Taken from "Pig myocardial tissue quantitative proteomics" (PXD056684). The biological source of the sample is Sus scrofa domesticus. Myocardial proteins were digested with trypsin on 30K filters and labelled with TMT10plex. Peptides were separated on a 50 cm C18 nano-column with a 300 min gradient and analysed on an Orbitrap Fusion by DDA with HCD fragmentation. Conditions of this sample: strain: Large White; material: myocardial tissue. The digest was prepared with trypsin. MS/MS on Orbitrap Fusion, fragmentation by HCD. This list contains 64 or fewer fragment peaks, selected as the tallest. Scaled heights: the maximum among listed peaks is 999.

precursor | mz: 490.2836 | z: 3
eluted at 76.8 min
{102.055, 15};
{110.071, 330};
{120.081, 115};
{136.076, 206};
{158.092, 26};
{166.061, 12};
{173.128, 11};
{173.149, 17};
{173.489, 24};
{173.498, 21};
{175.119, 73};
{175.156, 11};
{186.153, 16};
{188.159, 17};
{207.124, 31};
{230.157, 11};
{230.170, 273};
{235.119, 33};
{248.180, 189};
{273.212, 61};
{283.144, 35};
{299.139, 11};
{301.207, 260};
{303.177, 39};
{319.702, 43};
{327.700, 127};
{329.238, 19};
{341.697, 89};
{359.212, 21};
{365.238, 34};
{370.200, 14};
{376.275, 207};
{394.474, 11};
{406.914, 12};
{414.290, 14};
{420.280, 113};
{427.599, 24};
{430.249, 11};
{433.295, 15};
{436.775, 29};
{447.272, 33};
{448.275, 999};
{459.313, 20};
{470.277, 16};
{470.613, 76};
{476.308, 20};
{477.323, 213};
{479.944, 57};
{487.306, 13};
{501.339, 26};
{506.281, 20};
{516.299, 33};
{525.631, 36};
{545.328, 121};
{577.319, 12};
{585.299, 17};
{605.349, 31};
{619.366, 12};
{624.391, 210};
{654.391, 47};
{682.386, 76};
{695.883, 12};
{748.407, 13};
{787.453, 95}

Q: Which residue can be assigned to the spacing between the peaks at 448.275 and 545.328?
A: The residue mass of proline (P) is 97.053, which matches the gap of 97.053.

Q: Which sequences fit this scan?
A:
  [TMT6plex]-AFPHYFTK[TMT6plex] | secure

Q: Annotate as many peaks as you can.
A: immonium H 110.071 | immonium F 120.081 | immonium Y 136.076 | internal PH-CO 207.124 | y2-H2O++ 230.157 | whole tag 230.170 | internal PH 235.119 | a1 273.212 | b1 301.207 | b4++ 341.697 | y1 376.275 | a2 420.280 | b2 448.275 | y2-H2O 459.313 | y2 477.323 | b3 545.328 | y3 624.391 | a4 654.391 | b4 682.386 | y4 787.453

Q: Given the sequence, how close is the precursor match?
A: That is an error of +0.6 ppm, since the calculated m/z is 490.2833.

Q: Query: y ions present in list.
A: y1, y2, y3 and y4.

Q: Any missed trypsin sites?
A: No, none.

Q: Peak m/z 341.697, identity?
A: m/z 341.697 is due to b4++, that is, the first 4 residues (AFPH), charge 2+.